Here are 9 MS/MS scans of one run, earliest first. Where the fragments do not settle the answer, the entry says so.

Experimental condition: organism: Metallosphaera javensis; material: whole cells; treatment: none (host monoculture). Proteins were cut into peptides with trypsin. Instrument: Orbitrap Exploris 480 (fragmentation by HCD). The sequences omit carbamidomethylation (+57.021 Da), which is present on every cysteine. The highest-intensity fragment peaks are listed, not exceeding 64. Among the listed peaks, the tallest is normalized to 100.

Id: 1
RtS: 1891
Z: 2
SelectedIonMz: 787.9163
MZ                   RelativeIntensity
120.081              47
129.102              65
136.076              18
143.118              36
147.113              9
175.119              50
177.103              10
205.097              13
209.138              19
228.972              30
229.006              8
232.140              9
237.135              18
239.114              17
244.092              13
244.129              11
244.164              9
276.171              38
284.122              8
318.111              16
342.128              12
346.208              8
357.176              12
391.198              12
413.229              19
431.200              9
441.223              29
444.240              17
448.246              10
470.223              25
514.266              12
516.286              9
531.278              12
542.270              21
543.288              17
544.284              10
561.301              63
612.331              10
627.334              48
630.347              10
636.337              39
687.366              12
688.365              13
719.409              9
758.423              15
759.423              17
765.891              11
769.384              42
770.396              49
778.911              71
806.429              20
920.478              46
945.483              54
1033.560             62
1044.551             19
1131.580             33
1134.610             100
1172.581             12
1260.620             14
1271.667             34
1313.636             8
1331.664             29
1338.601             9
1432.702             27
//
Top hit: GFVHTLNSTAVATTR
ID confidence: 99%
Annotation: 120.081 immonium F, 175.119 y1, 177.103 a2, 205.097 b2, 209.138 VH-CO internal, 237.135 VH internal, 239.114 HT internal, 276.171 y2, 413.229 a4, 441.223 b4, 448.246 y4, 542.270 b5, 627.334 y12-H2O++, 636.337 y12++, 719.409 y7, 778.911 precursor-H2O++, 806.429 y8, 920.478 y9, 1033.560 y10, 1134.610 y11, 1271.667 y12

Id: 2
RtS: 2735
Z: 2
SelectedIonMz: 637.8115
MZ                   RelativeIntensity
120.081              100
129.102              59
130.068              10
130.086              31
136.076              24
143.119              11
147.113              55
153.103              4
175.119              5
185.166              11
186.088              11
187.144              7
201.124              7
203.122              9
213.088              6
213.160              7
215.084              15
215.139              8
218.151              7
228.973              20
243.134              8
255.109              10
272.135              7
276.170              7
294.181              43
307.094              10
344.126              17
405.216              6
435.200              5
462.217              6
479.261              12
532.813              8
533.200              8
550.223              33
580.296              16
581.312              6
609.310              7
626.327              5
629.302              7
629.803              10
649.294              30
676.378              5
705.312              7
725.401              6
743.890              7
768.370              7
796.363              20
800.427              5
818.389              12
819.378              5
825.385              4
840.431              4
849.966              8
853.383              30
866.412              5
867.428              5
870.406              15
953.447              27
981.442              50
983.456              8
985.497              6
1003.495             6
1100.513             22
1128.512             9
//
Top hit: DRYDVFGQFK
ID confidence: 99%
Annotation: 120.081 immonium F, 129.102 y1-H2O, 130.086 y1-NH3, 136.076 immonium Y, 147.113 y1, 186.088 GQ internal, 255.109 b2-NH3, 272.135 b2, 276.170 y2-H2O, 294.181 y2, 405.216 y3-NH3, 435.200 b3, 479.261 y4, 533.200 b4-NH3, 550.223 b4, 580.296 y9++, 609.310 y5-NH3, 626.327 y5, 629.302 precursor-NH3++, 629.803 precursor-NH3++ isotope, 649.294 b5, 725.401 y6, 768.370 a6, 796.363 b6, 825.385 a7, 840.431 y7, 853.383 b7, 953.447 a8, 981.442 b8, 1003.495 y8, 1100.513 a9, 1128.512 b9

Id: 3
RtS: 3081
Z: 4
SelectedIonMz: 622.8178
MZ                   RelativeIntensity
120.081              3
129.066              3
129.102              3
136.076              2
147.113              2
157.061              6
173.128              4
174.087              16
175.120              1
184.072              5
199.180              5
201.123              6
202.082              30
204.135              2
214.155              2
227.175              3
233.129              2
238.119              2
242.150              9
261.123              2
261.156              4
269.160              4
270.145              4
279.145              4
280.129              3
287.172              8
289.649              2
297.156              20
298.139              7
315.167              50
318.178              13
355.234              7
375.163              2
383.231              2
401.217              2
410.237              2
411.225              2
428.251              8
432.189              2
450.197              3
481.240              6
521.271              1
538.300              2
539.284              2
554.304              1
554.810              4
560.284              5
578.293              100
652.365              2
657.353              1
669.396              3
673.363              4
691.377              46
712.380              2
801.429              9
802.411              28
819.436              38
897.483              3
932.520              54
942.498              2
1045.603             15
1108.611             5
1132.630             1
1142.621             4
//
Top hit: NSSTVM(ox)IADIQGFPTDKLHEIR
ID confidence: 60%
Annotation: 120.081 immonium F, 174.087 a2, 175.120 y1, 184.072 b2-H2O, 202.082 b2, 554.304 y4, 554.810 y9++, 1108.611 y9

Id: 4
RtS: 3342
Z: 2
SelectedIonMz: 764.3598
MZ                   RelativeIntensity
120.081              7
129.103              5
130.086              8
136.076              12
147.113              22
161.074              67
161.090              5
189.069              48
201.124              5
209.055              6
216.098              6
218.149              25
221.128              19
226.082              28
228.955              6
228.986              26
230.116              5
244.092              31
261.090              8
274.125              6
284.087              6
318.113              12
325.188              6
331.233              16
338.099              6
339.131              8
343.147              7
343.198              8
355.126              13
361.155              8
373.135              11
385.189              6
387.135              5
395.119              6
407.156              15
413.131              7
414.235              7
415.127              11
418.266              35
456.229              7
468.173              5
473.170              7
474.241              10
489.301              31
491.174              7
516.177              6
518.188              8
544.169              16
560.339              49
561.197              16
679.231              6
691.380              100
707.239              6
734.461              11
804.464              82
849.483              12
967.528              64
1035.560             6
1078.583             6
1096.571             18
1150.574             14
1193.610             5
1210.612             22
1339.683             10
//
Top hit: GMENEYIMAASLAK
ID confidence: 99%
Annotation: 129.103 y1-H2O, 130.086 y1-NH3, 136.076 immonium Y, 147.113 y1, 161.074 a2, 189.069 b2, 201.124 y2-NH3, 216.098 EN-CO internal, 218.149 y2, 226.082 EN-H2O internal, 230.116 AAS internal, 244.092 EN internal, 261.090 ME internal, 318.113 b3, 331.233 y3, 343.198 AASL internal, 355.126 ENE-H2O internal, 361.155 MAAS internal, 373.135 ENE internal, 407.156 NEY internal, 415.127 b4-NH3, 418.266 y4, 489.301 y5, 544.169 b5-NH3, 560.339 y6, 561.197 b5, 691.380 y7, 707.239 b6-NH3, 804.464 y8, 967.528 y9, 1096.571 y10, 1210.612 y11

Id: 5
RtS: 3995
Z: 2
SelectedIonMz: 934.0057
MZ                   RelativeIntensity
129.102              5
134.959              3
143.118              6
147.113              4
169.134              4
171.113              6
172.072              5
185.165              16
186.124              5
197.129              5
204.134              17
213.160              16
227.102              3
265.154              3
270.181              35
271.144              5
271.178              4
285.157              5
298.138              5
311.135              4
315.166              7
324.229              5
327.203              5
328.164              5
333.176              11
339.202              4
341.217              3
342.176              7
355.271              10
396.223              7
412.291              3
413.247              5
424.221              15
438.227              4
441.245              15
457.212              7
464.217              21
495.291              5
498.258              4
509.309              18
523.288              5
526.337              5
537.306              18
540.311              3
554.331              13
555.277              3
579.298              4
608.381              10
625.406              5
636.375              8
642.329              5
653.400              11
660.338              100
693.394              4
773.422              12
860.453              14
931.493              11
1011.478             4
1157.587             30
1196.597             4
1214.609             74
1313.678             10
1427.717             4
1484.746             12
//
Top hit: VLGLGNVGPEASLPVMEGK
ID confidence: 99%
Annotation: 129.102 y1-H2O, 143.118 LG-CO internal, 147.113 y1, 169.134 PV-CO internal, 171.113 LG internal, 172.072 GN internal, 185.165 a2, 186.124 y2-H2O, 197.129 PV internal, 204.134 y2, 213.160 b2, 227.102 PE internal, 270.181 b3, 285.157 LGN internal, 298.138 PEA internal, 315.166 y3-H2O, 328.164 GNVG internal, 333.176 y3, 341.217 LGLG internal, 342.176 GLGN internal, 457.212 PVME internal, 464.217 y4, 498.258 PEASL internal, 526.337 a6, 537.306 b6-NH3, 554.331 b6, 579.298 y11++, 625.406 a7, 636.375 b7-NH3, 642.329 y6-H2O, 653.400 b7, 660.338 y6, 693.394 b8-NH3, 773.422 y7, 860.453 y8, 931.493 y9, 1157.587 y11, 1196.597 y12-H2O, 1214.609 y12, 1313.678 y13, 1427.717 y14, 1484.746 y15

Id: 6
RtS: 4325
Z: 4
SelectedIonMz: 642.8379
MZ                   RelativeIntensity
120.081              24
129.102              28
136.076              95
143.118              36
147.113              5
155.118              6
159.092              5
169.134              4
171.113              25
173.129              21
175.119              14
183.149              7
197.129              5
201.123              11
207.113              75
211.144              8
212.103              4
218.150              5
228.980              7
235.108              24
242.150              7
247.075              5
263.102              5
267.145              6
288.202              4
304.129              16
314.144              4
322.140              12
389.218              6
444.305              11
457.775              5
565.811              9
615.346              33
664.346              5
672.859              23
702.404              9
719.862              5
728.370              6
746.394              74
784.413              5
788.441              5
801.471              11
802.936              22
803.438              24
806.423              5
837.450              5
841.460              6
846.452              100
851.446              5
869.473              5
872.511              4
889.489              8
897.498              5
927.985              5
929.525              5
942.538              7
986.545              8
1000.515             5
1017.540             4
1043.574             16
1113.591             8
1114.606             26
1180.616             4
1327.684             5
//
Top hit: VKPSLSQEMIQFYQTWIDKAR
ID confidence: 90%
Annotation: 120.081 immonium F, 136.076 immonium Y, 159.092 immonium W, 175.119 y1, 211.144 b2-NH3, 389.218 IQF internal, 664.346 y10++, 719.862 y11-NH3++, 728.370 y11++, 788.441 y6, 851.446 b8-H2O, 869.473 b8, 889.489 y7, 1000.515 b9, 1017.540 y8, 1113.591 b10, 1180.616 y9, 1327.684 y10
Another precursor seems to contribute: AVAGGGAVEIEIAK [z=2] - 147.113 y1, 171.113 b2, 218.150 y2, 242.150 b3, 702.404 y6, 801.471 y7, 872.511 y8, 929.525 y9, 986.545 y10, 1043.574 y11, 1114.606 y12

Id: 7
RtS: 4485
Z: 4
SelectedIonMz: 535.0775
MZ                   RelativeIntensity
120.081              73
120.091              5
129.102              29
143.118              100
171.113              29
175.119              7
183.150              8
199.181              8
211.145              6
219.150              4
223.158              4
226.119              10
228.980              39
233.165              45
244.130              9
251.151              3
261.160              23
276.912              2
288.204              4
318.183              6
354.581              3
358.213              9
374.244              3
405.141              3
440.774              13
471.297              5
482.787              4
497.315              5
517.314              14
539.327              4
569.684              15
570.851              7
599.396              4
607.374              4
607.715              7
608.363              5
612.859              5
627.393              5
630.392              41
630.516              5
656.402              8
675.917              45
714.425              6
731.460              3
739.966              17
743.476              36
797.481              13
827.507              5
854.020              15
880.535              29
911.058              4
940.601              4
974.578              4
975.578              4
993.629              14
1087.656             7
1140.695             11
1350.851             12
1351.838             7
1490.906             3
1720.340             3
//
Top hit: AVFLLDKPLFLHILTQLR
ID confidence: 99%
Annotation: 120.081 immonium F, 143.118 a2, 171.113 b2, 175.119 y1, 183.150 PL-CO internal, 211.145 PL internal, 223.158 LH-CO internal, 233.165 FL-CO internal, 244.130 DK internal, 251.151 LH internal, 261.160 FL internal, 288.204 y2, 318.183 b3, 358.213 PLF internal, 374.244 FLL internal, 440.774 y7++, 471.297 PLFL internal, 497.315 y8++, 517.314 y4, 569.684 y14+++, 570.851 y9++, 607.374 y15+++, 627.393 y10++, 630.392 y5, 656.402 y16+++, 675.917 y11++, 731.460 y12-NH3++, 739.966 y12++, 743.476 y6, 797.481 y13++, 854.020 y14++, 880.535 y7, 975.578 y16-NH3++, 993.629 y8, 1140.695 y9

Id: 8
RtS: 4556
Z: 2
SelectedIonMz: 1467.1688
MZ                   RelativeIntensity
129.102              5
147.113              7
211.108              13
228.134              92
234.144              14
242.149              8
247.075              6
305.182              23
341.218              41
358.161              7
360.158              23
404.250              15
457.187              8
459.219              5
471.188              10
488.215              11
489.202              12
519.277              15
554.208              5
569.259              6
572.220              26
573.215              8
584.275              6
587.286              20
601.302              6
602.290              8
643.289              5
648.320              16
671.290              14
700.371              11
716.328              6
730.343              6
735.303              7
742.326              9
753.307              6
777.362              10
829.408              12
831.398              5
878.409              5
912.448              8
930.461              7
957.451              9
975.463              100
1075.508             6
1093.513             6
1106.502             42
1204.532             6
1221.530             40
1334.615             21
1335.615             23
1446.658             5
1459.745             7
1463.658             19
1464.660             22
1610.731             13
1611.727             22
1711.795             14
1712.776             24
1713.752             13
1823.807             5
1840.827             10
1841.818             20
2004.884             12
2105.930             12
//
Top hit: VQIMDLETYETFEIDMPTEEDVASK
ID confidence: 99%
Annotation: 129.102 y1-H2O, 147.113 y1, 211.108 b2-NH3, 228.134 b2, 234.144 y2, 242.149 QI internal, 247.075 MD internal, 305.182 y3, 341.218 b3, 358.161 DLE internal, 360.158 IMD internal, 404.250 y4, 488.215 QIMD internal, 489.202 MDLE internal, 519.277 y5, 572.220 PTEED internal, 587.286 b5, 648.320 y6, 671.290 PTEEDV internal, 700.371 b6, 777.362 y7, 829.408 b7, 878.409 y8, 912.448 b8-H2O, 930.461 b8, 957.451 y9-H2O, 975.463 y9, 1075.508 b9-H2O, 1093.513 b9, 1106.502 y10, 1221.530 y11, 1334.615 y12, 1335.615 y12 isotope, 1463.658 y13, 1464.660 y13 isotope, 1610.731 y14, 1611.727 y14 isotope, 1840.827 y16, 1841.818 y16 isotope

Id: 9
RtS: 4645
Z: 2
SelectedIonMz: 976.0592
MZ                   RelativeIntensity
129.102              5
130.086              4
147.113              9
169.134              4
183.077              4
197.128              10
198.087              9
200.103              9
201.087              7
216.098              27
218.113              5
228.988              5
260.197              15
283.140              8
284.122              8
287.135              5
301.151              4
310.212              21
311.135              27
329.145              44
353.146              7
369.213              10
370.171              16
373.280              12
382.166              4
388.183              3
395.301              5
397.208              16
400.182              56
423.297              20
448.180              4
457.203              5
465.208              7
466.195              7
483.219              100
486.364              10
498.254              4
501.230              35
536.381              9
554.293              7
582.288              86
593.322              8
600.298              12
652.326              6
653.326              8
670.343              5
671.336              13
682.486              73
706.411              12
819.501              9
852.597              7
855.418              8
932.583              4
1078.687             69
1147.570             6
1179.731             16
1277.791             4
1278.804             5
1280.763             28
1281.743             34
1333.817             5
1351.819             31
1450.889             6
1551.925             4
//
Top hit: (ac)-ASQATVATTPEGIPVIILK
ID confidence: 99%
Annotation: 129.102 y1-H2O, 130.086 y1-NH3, 147.113 y1, 169.134 PV-CO internal, 183.077 b2-H2O, 197.128 PV internal, 198.087 SQ-H2O internal, 200.103 QA internal, 201.087 b2, 216.098 SQ internal, 260.197 y2, 284.122 PEG internal, 287.135 SQA internal, 301.151 a3, 310.212 IPV internal, 311.135 b3-H2O, 329.145 b3, 373.280 y3, 388.183 SQAT internal, 397.208 PEGI internal, 400.182 b4, 423.297 IPVI internal, 483.219 b5-H2O, 486.364 y4, 501.230 b5, 536.381 PVIIL internal, 582.288 b6-H2O, 600.298 b6, 653.326 b7-H2O, 671.336 b7, 682.486 y6, 852.597 y8, 855.418 b9-H2O, 1078.687 y10, 1179.731 y11, 1333.817 y13-H2O, 1351.819 y13, 1450.889 y14, 1551.925 y15